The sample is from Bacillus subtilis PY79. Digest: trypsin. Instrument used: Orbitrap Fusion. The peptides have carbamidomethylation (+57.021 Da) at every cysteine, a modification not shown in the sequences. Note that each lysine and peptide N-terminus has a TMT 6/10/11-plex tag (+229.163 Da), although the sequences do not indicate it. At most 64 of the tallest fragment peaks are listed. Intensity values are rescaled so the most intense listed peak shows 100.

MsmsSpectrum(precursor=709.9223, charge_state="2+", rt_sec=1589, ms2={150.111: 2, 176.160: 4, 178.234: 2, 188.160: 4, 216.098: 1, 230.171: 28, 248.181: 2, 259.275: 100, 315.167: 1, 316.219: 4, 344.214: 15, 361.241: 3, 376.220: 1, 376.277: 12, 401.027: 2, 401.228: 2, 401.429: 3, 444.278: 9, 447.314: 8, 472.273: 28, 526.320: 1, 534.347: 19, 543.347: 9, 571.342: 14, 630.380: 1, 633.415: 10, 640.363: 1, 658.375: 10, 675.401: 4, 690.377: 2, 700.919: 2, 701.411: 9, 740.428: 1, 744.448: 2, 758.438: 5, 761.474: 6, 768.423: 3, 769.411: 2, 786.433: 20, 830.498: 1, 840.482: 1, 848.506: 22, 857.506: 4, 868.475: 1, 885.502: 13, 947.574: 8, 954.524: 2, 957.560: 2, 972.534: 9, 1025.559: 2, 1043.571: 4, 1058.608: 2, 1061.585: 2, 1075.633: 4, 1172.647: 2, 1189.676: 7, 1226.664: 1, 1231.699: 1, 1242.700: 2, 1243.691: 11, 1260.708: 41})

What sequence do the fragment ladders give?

Given a precursor m/z of 709.9223 and a charge of 2+, the neutral mass equals 1417.830 Da.

y series, read from the C-terminus, beginning at water plus a proton (19.018):
y1 376.277: +357.259 = K(+229.16)
y2 447.314: +71.037 = A
y3 534.347: +87.033 = S
y4 633.415: +99.068 = V
y5 761.474: +128.059 = Q
y6 848.506: +87.032 = S
y7 947.574: +99.068 = V
y8 1075.633: +128.059 = Q
Step from the last y ion to MH+: 343.20 = N with the terminal +229.16

b ions, from the N-terminus, starting at a proton (1.007):
b1 344.214: +343.207 = N with the terminal +229.16
b2 472.273: +128.059 = Q
b3 571.342: +99.069 = V
b4 658.375: +87.033 = S
b5 786.433: +128.058 = Q
b6 885.502: +99.069 = V
b7 972.534: +87.032 = S
b8 1043.571: +71.037 = A
Delta mass, final b ion to full peptide (MH+ minus water): 357.26 = K(+229.16)

Answer: the peptide is NQVSQVSAK, with calculated mass 1417.829 Da.

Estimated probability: 99%
Peak annotations: 216.10 [int. SQ], 230.17 [whole tag], 315.17 [int. QVS], 316.22 [a1], 344.21 [b1], 376.28 [y1], 444.28 [a2], 447.31 [y2], 472.27 [b2], 534.35 [y3], 543.35 [a3], 571.34 [b3], 630.38 [a4], 633.42 [y4], 640.36 [b4-H2O], 658.38 [b4], 700.92 [p-H2O 2+], 701.41 [p-NH3 2+], 744.45 [y5-NH3], 758.44 [a5], 761.47 [y5], 768.42 [b5-H2O], 769.41 [b5-NH3], 786.43 [b5], 830.50 [y6-H2O], 848.51 [y6], 857.51 [a6], 868.48 [b6-NH3], 885.50 [b6], 947.57 [y7], 954.52 [b7-H2O], 972.53 [b7], 1025.56 [b8-H2O], 1043.57 [b8], 1058.61 [y8-NH3], 1075.63 [y8]